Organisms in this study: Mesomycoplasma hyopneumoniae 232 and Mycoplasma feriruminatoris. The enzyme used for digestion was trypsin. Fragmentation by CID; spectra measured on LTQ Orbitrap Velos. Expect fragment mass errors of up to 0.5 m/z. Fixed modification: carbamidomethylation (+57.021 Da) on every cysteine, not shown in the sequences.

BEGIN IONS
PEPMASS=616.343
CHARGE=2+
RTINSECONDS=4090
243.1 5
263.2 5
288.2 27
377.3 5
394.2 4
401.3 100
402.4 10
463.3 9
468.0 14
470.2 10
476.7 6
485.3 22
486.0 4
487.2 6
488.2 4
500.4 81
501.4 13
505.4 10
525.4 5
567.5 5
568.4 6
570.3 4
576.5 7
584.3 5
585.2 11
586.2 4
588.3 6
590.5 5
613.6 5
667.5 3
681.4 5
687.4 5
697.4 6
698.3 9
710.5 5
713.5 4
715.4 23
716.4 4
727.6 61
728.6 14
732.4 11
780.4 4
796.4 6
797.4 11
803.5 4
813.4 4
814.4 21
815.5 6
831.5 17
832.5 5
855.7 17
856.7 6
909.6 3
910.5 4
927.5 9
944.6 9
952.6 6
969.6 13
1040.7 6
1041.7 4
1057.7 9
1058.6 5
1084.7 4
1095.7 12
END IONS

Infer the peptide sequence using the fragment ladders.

With m/z 616.343 and charge 2+, the precursor has a neutral mass of 1230.671 Da.

y ions: C-terminus first, starting mass water plus a proton (19.018):
y2 288.2: +269.2 = perhaps L/I + R (order unknown)
y3 401.3: +113.1 = L/I
y4 500.4: +99.1 = V
y5 613.6: +113.2 = L/I
y6 727.6: +114.0 = N
y7 855.7: +128.1 = K/Q
y8 969.6: +113.9 = N
y9 1084.7: +115.1 = D
The last y ion falls 147.0 short of MH+, which corresponds to F

Beginning at a proton (1.007), read the b ions from the N-terminus:
b2 263.2: +262.2 = perhaps D + F, or D + M(+15.99), or M + M, or V + Y (order unknown)
b3 377.3: +114.1 = N
b4 505.4: +128.1 = K/Q
b6 732.4: +227.0 = perhaps A + R, or K/Q + V, or L/I + N (order unknown)
b7 831.5: +99.1 = V
b8 944.6: +113.1 = L/I
b9 1057.7: +113.1 = L/I
From the last b ion to the whole peptide (MH+, less water): 156.0 = R

Peptide: FDNQNLVIIR | calculated mass: 1230.672 Da. Telling L from I or K from Q takes more than these masses.

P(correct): 99%
Labelled peaks: 263.2 [b2]; 288.2 [y2]; 377.3 [b3]; 401.3 [y3]; 402.4 [y3 M+1]; 485.3 [y8^2]; 487.2 [b4-18]; 500.4 [y4]; 501.4 [y4 M+1]; 505.4 [b4]; 613.6 [y5]; 710.5 [y6-17]; 715.4 [b6-17]; 716.4 [b6-17 M+1]; 727.6 [y6]; 728.6 [y6 M+1]; 732.4 [b6]; 813.4 [b7-18]; 814.4 [b7-17]; 815.5 [b7-17 M+1]; 831.5 [b7]; 832.5 [b7 M+1]; 855.7 [y7]; 856.7 [y7 M+1]; 927.5 [b8-17]; 944.6 [b8]; 952.6 [y8-17]; 969.6 [y8]; 1057.7 [b9]; 1058.6 [b9 M+1]; 1084.7 [y9]